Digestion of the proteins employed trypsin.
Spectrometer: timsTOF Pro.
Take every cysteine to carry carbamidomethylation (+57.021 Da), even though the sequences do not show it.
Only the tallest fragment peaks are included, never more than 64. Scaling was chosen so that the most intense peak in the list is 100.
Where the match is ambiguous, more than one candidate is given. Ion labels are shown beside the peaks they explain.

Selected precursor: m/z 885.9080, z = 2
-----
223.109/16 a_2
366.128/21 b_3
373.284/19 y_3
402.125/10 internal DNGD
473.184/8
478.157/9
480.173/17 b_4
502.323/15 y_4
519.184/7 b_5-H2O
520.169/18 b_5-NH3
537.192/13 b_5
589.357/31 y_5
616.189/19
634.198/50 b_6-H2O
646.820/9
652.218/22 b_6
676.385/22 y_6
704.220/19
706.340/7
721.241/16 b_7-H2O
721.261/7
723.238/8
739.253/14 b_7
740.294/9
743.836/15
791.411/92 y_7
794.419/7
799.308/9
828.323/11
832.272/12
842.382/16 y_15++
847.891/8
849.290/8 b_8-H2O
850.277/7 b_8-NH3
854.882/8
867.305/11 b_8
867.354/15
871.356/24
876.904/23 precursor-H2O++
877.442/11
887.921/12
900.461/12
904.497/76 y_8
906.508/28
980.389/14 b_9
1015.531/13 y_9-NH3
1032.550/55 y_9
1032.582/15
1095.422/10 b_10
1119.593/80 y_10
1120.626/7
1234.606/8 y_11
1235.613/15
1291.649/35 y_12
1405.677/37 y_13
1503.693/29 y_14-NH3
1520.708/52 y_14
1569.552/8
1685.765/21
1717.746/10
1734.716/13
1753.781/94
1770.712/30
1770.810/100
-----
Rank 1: SYDNGDSQLDSSELLK
Certainty: firm
Modified residues: none
Intensity explained: 60%
Bond coverage: 13 of 15
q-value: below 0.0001
Precursor neutral mass: 1769.801 Da